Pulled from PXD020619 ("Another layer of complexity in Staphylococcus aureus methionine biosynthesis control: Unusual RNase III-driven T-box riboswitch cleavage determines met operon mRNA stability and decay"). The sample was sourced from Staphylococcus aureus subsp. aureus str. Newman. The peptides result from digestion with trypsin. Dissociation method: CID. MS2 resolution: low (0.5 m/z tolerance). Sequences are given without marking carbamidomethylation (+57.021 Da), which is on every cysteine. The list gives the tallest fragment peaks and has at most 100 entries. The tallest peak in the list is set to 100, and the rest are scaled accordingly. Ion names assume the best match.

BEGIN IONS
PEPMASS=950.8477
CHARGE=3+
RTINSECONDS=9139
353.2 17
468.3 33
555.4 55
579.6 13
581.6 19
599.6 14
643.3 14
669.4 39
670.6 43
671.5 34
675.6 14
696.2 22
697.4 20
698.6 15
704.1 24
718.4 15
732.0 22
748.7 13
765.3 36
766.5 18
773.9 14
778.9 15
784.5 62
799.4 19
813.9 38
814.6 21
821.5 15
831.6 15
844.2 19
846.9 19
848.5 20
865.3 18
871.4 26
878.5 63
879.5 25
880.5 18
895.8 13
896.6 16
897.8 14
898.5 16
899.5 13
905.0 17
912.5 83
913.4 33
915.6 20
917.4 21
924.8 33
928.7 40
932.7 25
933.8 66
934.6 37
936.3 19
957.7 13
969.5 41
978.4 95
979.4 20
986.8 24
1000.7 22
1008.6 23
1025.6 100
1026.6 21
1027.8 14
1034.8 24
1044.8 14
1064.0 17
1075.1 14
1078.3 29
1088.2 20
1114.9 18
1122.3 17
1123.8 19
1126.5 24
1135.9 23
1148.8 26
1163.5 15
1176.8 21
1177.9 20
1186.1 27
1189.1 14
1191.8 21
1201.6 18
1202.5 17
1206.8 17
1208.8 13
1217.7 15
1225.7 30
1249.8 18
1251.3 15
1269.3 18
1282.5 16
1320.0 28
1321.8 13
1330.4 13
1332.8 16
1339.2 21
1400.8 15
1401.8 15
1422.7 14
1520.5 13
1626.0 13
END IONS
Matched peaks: 353.2 b3, 468.3 b4, 555.4 y5, 669.4 y6, 675.6 b12^2+, 732.0 b13^2+, 784.5 y7, 813.9 b14^2+, 878.5 b8-18, 912.5 y8, 913.4 y8 13C, 978.4 y17^2+, 1008.6 y9-17, 1025.6 y9, 1026.6 y9 13C, 1034.8 y18^2+, 1078.3 y19^2+, 1135.9 y20^2+, 1148.8 b20^2+, 1217.7 b11-17, 1225.7 y11, 1249.8 y22^2+, 1282.5 b23^2+, 1626.0 b14
First choice: (+26)-LNVDIDSLPLQDLYSIIQDNPGLLR (strong)
Modifications: an acetaldehyde adduct on the N-terminus; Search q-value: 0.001; Protein's organism: Staphylococcus aureus; Residues whose order the peaks leave open: L1-V3, P9-D12, S15-I16, P21-L23, L24-R25